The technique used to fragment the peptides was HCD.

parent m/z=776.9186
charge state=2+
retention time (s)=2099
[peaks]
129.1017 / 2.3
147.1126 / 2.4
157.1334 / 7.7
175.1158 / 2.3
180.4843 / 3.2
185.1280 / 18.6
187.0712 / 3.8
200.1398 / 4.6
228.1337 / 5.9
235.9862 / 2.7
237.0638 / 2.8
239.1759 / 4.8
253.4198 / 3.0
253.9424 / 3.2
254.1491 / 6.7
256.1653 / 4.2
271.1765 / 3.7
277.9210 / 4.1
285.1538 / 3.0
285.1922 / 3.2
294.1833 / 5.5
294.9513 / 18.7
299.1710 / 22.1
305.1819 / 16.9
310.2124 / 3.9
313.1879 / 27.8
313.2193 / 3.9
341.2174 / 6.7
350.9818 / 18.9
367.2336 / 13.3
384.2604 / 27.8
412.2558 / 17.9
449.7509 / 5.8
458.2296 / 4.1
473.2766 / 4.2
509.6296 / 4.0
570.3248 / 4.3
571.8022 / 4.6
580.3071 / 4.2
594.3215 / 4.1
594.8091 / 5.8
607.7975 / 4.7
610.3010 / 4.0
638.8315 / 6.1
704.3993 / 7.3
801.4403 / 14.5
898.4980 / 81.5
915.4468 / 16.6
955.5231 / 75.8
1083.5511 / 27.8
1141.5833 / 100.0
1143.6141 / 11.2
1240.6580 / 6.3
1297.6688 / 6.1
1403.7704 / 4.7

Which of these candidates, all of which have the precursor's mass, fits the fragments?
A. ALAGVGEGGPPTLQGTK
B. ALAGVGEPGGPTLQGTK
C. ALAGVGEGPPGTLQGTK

ALAGVGEGPPGTLQGTK, candidate C. Matched ions (b and y): 12 for A, 11 for B and 14 for C.

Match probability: 99%
Matched peaks: 129.1017 = y(1)-H2O+, 147.1126 = y(1)+, 157.1334 = a(2)+, 185.1280 = b(2)+, 187.0712 = GE internal, 228.1337 = AGV internal, 256.1653 = b(3)+, 285.1538 = AGVG internal, 285.1922 = a(4)+, 299.1710 = LQG internal, 305.1819 = y(3)+, 313.1879 = b(4)+, 341.2174 = LAGV internal, 384.2604 = a(5)+, 412.2558 = b(5)+, 449.7509 = y(9)++, 580.3071 = b(7)-H2O+, 594.3215 = PPGTLQ internal, 704.3993 = y(7)+, 801.4403 = y(8)+, 898.4980 = y(9)+, 955.5231 = y(10)+, 1141.5833 = y(12)+, 1240.6580 = y(13)+, 1297.6688 = y(14)+